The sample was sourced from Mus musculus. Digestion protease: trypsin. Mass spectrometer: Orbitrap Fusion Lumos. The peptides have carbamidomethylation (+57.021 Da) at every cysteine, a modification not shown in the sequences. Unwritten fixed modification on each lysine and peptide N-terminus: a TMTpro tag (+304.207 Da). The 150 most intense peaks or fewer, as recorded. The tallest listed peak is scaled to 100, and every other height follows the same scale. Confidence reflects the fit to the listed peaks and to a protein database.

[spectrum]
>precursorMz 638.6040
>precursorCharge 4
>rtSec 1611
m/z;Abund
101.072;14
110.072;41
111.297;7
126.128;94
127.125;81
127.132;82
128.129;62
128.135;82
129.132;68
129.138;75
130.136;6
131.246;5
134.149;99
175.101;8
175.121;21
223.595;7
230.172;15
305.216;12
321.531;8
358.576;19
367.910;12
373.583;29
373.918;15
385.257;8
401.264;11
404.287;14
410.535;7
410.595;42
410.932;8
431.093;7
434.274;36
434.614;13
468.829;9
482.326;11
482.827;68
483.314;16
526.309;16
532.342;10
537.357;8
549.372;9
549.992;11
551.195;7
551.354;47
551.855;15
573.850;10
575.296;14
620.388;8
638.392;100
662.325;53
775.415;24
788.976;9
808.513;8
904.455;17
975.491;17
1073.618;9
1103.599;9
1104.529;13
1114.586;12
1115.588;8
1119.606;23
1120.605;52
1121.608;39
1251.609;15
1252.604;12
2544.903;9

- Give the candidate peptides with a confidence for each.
    VQKHQAFEAELSANQSR (very strong, 99%)

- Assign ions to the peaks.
  175.12 -> y1, 575.30 -> y5, 662.33 -> y6, 775.42 -> y7, 904.46 -> y8, 975.49 -> y9, 1104.53 -> y10, 1251.61 -> y11, 404.29 -> b1, 532.34 -> b2, 482.83 -> b3^2+, 551.35 -> b4^2+, 367.91 -> b4^3+, 410.60 -> b5^3+, 434.27 -> b6^3+, 788.98 -> b8^2+, 526.31 -> b8^3+, 549.99 -> b9^3+, 101.07 -> imm Q, 110.07 -> imm H, 305.22 -> tag ion, 126.13 -> reporter ion, 127.13 -> reporter ion, 127.13 -> reporter ion, 128.13 -> reporter ion, 128.14 -> reporter ion, 129.13 -> reporter ion, 129.14 -> reporter ion, 130.14 -> reporter ion, 134.15 -> reporter ion, 410.93 -> b5^3+ 13C, 551.86 -> b4^2+ 13C, 1252.60 -> y11 13C

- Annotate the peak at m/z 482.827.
  You are looking at b3^2+ at m/z 482.827, which corresponds to the first 3 residues (VQK), charge 2+.

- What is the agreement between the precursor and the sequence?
  Theoretical m/z = 638.6023, thus error = +2.7 ppm.

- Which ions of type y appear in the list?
  y1, y5, y6, y7, y8, y9, y10 and y11.